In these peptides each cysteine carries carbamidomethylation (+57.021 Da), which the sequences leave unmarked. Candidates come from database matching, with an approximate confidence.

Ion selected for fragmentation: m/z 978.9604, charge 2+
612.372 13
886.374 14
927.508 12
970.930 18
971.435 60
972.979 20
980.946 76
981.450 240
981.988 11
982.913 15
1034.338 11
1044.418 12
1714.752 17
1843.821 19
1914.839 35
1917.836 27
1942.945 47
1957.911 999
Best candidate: IQKLESDVSAQMEYCR
Match confidence: about even
Other candidates: nothing close
Annotation: y8 (1044.418); y15 (1843.821); b5 (612.372)

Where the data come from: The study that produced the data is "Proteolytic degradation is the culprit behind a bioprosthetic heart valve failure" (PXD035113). The analysed material came from Homo sapiens. Proteins were subjected to digestion with trypsin. Acquired on maXis.